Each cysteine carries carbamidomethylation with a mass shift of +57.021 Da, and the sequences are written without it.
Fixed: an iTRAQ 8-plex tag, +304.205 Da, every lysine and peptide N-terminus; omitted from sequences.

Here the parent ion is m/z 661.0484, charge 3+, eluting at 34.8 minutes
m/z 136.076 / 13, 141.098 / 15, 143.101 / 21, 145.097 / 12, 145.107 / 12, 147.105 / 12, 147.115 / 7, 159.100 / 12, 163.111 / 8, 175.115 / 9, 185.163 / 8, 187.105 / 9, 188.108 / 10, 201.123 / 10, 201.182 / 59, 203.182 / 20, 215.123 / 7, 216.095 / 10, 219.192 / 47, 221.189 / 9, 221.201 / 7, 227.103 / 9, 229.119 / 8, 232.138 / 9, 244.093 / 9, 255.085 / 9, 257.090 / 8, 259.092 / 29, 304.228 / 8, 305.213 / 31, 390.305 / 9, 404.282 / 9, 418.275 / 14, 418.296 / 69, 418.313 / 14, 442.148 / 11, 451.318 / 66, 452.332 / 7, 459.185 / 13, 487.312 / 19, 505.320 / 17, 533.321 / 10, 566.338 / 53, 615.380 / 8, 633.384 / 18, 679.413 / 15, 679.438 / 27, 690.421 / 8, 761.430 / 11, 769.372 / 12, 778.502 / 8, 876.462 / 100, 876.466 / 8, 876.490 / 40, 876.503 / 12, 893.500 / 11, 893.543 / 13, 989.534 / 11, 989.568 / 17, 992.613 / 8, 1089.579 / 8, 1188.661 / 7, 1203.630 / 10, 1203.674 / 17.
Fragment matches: tag ion at 305.213, a1 at 390.305, b1 at 418.296, y1 at 451.318, int(SQQD) at 459.185, b2-H2O at 487.312, b2 at 505.320, y2 at 566.338, b3-H2O at 615.380, b3 at 633.384, y3 at 679.438, y4 at 778.502, b5 at 876.466, y5-NH3 at 876.503, b6 at 989.568, y6 at 992.613, b8 at 1203.674
Putative IDs: {"ISQQDIVDVLDK": "confident"}
PTMs: only the fixed ones | Elemental formula: C73[13C]14H149N21[15N]2O28 | Theoretical neutral mass: 1980.1353 Da | Precursor mass error: -6.0 ppm | Matched intensity: 36% | Cleavages seen: 9 of 11 | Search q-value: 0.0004 | Neutral mass: 1980.123 Da | Residues whose order the peaks leave open: Q4-D5, V7-D8

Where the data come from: Sample from Arachis hypogaea. Sample details: run type: fraction series; material: shell; extract: high-pH reversed-phase peptide fraction; itraq channels: mixed treatment conditions. For digestion, trypsin was used. Acquisition was done on TripleTOF 5600.